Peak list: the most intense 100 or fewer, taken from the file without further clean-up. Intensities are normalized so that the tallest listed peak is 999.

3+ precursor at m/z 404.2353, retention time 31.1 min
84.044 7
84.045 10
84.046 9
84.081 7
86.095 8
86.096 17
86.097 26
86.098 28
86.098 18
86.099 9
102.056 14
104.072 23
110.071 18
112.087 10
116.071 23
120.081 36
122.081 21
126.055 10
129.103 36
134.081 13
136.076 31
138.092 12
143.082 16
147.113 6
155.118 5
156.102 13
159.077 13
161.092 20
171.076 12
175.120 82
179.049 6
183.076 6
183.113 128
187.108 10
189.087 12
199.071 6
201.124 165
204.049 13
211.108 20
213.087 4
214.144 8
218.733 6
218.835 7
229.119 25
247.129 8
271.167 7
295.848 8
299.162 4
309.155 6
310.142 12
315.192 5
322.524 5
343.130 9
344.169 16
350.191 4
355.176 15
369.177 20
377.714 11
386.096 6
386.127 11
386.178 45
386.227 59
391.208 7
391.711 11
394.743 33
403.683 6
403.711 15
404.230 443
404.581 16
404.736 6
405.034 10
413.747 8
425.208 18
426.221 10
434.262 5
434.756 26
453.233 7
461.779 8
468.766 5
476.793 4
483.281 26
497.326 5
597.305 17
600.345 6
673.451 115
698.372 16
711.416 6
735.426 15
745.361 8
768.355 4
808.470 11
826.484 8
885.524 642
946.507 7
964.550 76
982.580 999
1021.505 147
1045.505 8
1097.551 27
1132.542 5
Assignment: EVPPDLTKRR
Posterior probability: 98%
Chemical formula: C52H91N17O16; Monoisotopic mass: 1209.6830 Da; Precursor error: +0.9 ppm; Bond coverage: 5 of 9; Protein match: THO complex subunit 2 (THOC2, Q8NI27); Protein positions: 1491-1500; Neutral mass: 1209.684 Da; Order not fixed by the main ion series: E1-V2, L6-R9
Assigned peaks: 84.05 imm(E-H2O), 84.08 imm(K-NH3), 86.10 imm(L/I), 102.06 a1, 112.09 imm(R-NH3), 175.12 y1, 201.12 a2, 211.11 b2-H2O, 213.09 int(PD), 229.12 b2, 295.85 y7^3, 310.14 int(PPD), 386.23 y6-NH3^2, 394.74 y6^2, 434.26 y7-H2O^2, 434.76 y7-NH3^2, 483.28 y8-NH3^2, 673.45 y5, 711.42 int(PDLTKR), 885.52 y7, 982.58 y8

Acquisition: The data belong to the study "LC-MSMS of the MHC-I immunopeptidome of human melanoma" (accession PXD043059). The analysed material came from Homo sapiens. Experimental condition: extract: MHC class I immunoprecipitated peptides. The peptides under study were measured in the absence of a protease digestion step. Acquisition was done on orbitrap.